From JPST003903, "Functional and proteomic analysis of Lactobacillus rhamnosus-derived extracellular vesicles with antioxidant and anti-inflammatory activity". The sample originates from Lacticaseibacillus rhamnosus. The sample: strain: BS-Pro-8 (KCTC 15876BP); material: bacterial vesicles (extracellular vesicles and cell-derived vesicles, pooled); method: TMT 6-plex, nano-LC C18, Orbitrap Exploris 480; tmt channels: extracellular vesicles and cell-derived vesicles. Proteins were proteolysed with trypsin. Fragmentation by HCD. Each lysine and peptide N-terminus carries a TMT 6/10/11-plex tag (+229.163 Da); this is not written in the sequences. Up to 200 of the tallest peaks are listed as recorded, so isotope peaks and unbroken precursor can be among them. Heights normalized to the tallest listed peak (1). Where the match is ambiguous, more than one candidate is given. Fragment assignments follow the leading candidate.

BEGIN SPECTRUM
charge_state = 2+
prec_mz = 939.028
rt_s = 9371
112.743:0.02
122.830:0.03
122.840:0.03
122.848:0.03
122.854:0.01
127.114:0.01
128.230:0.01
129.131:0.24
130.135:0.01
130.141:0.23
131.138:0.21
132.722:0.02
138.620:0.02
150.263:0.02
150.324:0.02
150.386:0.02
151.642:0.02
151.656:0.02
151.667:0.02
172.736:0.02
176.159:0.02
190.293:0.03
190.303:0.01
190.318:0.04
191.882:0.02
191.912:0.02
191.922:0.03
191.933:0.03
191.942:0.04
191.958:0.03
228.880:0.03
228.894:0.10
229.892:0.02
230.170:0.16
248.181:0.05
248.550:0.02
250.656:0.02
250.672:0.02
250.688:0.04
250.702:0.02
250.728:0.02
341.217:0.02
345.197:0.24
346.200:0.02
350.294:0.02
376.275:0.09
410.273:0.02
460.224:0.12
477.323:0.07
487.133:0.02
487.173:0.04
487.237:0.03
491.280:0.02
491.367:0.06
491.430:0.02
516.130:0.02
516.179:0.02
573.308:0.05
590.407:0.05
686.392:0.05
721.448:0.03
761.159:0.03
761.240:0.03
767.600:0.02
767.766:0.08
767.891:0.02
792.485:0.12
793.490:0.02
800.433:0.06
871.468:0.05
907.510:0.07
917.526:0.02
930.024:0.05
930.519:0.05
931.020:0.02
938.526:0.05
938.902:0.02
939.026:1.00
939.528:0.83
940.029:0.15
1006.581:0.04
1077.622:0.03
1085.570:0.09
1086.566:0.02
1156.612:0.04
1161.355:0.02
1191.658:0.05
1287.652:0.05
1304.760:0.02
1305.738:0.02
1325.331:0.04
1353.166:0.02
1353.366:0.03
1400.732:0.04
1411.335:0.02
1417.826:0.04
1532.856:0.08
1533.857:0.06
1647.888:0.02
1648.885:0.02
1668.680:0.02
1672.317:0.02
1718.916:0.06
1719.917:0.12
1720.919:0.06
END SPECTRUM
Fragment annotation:
y1 376.28
y2 477.32
y3 590.41
y4 721.45
y5 792.49
y6 907.51
y7 1006.58
y8 1077.62
y9 1191.66
y11 1417.83
y12 1532.86
b1 345.20
b2 460.22
b3 573.31
b4 686.39
b5 800.43
b6 871.47
b8 1085.57
b9 1156.61
b10 1287.65
b11 1400.73
prec-H2O 2+ 930.02
prec 2+ 939.03
int. LLN 341.22
tag ion 230.17
tag reporter 129.13
tag reporter 130.14
tag reporter 130.14
tag reporter 131.14
b1 isotope 346.20
y5 isotope 793.49
prec-H2O 2+ isotope 930.52
prec-H2O 2+ 2nd isotope 931.02
prec 2+ isotope 939.53
prec 2+ 2nd isotope 940.03
b8 isotope 1086.57
y12 isotope 1533.86
Potential peptides:
* N[Deamidated]DLLNAVDAMLTK (99%)
Modifications: deamidation on N1 | Formula: C76[13C]8H143N17[15N]2O26S | Calculated monoisotopic mass: 1876.0381 Da | Backbone bonds with an ion: 12 of 12 | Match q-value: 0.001